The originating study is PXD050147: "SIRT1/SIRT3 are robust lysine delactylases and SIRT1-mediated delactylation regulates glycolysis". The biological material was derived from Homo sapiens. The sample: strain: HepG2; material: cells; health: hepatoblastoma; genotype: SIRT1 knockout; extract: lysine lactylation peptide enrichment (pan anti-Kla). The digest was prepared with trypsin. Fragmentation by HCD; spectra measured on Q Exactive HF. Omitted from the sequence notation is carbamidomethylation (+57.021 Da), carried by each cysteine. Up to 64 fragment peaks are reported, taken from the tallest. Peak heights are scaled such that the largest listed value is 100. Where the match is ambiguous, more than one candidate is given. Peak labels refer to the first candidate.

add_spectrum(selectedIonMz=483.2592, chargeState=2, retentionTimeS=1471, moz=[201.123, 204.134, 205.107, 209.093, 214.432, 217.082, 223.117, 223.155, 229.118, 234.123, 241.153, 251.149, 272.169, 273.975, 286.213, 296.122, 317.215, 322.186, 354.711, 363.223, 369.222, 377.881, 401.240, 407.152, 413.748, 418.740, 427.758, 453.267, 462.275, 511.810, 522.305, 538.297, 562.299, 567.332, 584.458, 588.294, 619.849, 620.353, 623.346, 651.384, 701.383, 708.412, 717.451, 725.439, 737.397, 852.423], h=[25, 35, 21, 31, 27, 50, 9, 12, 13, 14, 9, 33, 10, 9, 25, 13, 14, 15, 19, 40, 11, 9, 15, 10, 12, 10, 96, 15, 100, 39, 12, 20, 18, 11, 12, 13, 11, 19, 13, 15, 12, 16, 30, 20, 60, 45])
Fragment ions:
- 322.19: y2
- 522.31: y3
- 623.35: y4
- 737.40: y5
- 852.42: y6
- 229.12: b2
- 201.12: a2
Top hit: LDNTK(lac)FR (75%)